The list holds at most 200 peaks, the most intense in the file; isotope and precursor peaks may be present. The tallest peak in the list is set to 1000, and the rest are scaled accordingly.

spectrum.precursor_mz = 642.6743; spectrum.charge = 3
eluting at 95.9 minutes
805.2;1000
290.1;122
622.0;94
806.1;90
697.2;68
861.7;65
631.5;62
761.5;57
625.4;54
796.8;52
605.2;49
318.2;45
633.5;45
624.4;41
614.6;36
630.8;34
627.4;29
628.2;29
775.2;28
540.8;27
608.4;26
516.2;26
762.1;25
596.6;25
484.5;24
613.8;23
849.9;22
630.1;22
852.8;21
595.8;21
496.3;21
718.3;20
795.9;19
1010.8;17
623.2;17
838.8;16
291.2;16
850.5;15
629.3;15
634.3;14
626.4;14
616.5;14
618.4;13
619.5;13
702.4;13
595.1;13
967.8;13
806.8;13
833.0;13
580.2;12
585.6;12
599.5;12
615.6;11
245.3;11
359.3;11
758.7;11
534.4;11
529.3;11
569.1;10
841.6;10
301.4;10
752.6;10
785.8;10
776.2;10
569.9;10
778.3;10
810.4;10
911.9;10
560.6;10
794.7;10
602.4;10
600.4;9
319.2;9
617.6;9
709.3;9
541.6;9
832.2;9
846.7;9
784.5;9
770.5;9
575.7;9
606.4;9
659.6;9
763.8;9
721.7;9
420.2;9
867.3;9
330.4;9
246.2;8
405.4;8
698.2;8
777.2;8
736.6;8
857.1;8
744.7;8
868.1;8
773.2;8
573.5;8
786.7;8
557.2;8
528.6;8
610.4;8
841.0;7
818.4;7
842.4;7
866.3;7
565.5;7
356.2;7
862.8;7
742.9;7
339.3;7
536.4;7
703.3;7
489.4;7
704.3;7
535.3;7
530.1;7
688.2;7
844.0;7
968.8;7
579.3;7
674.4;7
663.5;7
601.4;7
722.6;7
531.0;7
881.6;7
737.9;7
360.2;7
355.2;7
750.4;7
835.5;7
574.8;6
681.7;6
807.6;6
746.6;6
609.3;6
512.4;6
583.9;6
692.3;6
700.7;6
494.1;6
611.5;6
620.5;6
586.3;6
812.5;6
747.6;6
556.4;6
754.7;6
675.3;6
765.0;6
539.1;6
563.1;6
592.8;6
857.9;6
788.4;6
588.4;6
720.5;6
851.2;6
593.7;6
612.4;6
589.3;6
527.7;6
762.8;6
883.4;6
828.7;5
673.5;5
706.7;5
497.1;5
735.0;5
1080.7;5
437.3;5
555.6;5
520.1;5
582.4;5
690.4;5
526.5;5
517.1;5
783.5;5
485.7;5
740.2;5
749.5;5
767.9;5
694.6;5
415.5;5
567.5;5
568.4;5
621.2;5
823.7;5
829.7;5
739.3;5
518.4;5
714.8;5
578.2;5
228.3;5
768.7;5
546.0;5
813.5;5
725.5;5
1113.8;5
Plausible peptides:
- (+57.02)-FLSELAQLEENVHLAR, 0.80
- anything else, 0.20
Precursor neutral mass: 1925.001 Da
Fragment ions: 290.1 [a(2)], 318.2 [b(2)], 484.5 [y(8)^2], 496.3 [y(4)], 516.2 [b(4)-H2O], 517.1 [b(4)-H2O iso1], 540.8 [y(9)^2], 631.5 [y(11)-H2O^2], 697.2 [y(12)^2], 761.5 [y(13)^2], 805.2 [y(14)^2], 861.7 [y(15)^2]

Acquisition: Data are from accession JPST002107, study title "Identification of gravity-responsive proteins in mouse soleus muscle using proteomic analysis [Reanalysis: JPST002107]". The sample was obtained from Mus musculus. Conditions of this sample: strain: C57BL/6J; material: soleus muscle; treatment: hindlimb unloading. Proteins were subjected to digestion with trypsin. Instrument = LTQ Orbitrap Elite. Fragment m/z values are accurate only to about 0.5.